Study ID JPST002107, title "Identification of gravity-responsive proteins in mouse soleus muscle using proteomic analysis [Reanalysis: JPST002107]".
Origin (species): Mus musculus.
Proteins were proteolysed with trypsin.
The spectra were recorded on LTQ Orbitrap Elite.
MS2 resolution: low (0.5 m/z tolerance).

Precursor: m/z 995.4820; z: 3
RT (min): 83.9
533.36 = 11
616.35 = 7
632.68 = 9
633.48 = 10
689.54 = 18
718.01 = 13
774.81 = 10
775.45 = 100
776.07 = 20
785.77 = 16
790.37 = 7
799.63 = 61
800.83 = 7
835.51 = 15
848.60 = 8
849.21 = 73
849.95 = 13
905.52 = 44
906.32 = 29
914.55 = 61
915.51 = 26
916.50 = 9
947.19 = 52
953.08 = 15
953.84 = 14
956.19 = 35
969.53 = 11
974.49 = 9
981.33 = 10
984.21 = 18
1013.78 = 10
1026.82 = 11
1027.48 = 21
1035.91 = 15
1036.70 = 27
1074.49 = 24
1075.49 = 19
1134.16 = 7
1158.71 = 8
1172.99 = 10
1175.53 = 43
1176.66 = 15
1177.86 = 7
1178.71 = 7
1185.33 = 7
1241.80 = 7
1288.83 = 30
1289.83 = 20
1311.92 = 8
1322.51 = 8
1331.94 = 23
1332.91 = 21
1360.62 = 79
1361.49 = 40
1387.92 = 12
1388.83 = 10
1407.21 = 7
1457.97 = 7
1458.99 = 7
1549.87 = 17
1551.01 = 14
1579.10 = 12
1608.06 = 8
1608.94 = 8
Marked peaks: 533.36 b13³⁺ | 616.35 y6 | 632.68 b10²⁺ | 689.54 b11²⁺ | 718.01 b12²⁺ | 776.07 y14²⁺ | 799.63 b13²⁺ | 849.21 b14²⁺ | 905.52 b15²⁺ | 914.55 y9 | 915.51 y9 M+1 | 953.08 y24³⁺ | 956.19 b16²⁺ | 981.33 b8-NH3 | 1035.91 b17²⁺ | 1074.49 y10 | 1075.49 y10 M+1 | 1158.71 y11-NH3 | 1175.53 y11 | 1176.66 y11 M+1 | 1185.33 b20²⁺ | 1241.80 b21²⁺ | 1288.83 y12 | 1289.83 y12 M+1 | 1311.92 y22²⁺ or b23-H2O²⁺ | 1360.62 y23²⁺ or b11-NH3 | 1387.92 y13 | 1388.83 y13 M+1
Likeliest peptide: AGHPFM[Carbamidomethyl]WNEHLGYVLTC[Carbamidomethyl]PSNLGTGLR 0.20 or AGHPFMWNEH[Carbamidomethyl]LGYVLTC[Carbamidomethyl]PSNLGTGLR 0.20 or AGHPFMWNE[Carbamidomethyl]HLGYVLTC[Carbamidomethyl]PSNLGTGLR 0.15 or AGH[Carbamidomethyl]PFMWNEHLGYVLTC[Carbamidomethyl]PSNLGTGLR 0.10
Positional isomers that this scan does not fully resolve.